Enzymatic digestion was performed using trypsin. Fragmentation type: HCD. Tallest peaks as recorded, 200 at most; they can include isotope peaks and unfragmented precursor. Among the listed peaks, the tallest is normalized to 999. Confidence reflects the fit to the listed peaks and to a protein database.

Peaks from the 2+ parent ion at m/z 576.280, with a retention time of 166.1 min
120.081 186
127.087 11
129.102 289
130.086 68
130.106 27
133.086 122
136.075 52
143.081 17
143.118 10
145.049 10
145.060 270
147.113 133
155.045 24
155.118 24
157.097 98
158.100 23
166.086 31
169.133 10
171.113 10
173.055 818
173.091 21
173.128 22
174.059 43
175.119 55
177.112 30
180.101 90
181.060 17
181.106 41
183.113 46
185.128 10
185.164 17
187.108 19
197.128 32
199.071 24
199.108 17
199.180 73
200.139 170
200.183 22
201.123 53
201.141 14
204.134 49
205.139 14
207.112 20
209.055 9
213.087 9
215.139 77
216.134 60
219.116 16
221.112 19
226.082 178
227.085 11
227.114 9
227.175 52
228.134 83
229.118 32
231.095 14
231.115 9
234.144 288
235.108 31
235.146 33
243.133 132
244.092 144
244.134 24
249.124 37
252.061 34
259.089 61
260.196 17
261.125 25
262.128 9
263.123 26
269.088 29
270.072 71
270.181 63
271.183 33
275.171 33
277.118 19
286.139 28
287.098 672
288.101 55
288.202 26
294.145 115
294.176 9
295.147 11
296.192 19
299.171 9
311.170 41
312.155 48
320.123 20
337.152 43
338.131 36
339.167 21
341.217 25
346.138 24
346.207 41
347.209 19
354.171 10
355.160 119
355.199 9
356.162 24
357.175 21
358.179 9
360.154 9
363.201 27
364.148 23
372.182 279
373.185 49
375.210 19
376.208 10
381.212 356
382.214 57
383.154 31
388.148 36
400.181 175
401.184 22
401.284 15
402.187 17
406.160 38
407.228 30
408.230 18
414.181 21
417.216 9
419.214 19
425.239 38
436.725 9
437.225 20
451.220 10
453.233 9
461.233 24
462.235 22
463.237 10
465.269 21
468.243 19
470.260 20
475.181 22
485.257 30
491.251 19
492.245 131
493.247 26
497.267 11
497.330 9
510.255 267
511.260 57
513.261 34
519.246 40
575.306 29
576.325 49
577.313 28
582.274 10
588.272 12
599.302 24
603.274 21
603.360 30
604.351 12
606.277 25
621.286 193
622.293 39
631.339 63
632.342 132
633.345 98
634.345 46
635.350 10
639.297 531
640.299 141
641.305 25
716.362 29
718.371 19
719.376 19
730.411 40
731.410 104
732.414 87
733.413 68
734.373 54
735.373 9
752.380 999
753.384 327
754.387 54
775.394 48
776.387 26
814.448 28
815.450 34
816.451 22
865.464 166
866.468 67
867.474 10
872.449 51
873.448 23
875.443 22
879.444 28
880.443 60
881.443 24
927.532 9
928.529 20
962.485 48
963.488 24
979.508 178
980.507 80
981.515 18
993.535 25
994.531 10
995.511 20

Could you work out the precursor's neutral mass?
1150.545 Da = 2 × (m/z − 1.00728).

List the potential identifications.
[Carbamyl]-ENILEEFSK [high]

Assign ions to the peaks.
752.380 y6 | 173.055 b1 | 287.098 b2 | 639.297 y5 | 381.212 y3 | 753.384 y6 iso1 | 129.102 y1-H2O | 234.144 y2 | 145.060 a1 | 510.255 y4 | 621.286 y5-H2O | 120.081 imm(F) | 979.508 y8 | 400.181 b3 | 200.139 internal NI-CO | 865.464 y7 | 640.299 y5 iso1 | 147.113 y1 | 243.133 internal LE | 492.245 y4-H2O | 228.134 internal NI | 980.507 y8 iso1 | 215.139 internal LE-CO | 199.180 internal IL-CO | 270.072 b2-NH3 | 130.086 y1-NH3 | 866.468 y7 iso1 | 216.134 y2-H2O | 511.260 y4 iso1 | 382.214 y3 iso1 | 288.101 b2 iso1 | 734.373 y6-H2O | 754.387 y6 iso2 | 227.175 internal IL | 962.485 y8-NH3 | 174.059 b1 iso1 | 519.246 internal LEEF | 622.293 y5-H2O iso1 | 406.160 internal EEF | 249.124 internal EF-CO | 388.148 internal EEF-H2O | 513.261 b4 | 235.146 y2 iso1 | 383.154 b3-NH3 | 235.108 internal FS | 485.257 internal ILEE | 269.088 b2-H2O | 363.201 y3-H2O | 130.106 y1-H2O iso1 | 493.247 y4-H2O iso1 | 341.217 internal NIL | 641.305 y5 iso2 | 346.138 internal EFS-H2O | 244.134 internal LE iso1 | 963.488 y8-NH3 iso1 | 364.148 internal EFS | 401.184 b3 iso1 | 200.183 internal IL-CO iso1 | 470.260 internal NILE | 207.112 internal FS-CO | 277.118 internal EF | 981.515 y8 iso2 | 201.141 internal NI-CO iso1 | 867.474 y7 iso2 | 735.373 y6-H2O iso1

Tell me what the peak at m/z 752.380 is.
m/z 752.380: y6, the last 6 residues (LEEFSK), charge 1+.

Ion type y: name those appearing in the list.
y1, y2, y3, y4, y5, y6, y7 and y8.

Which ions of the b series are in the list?
b1, b2, b3 and b4.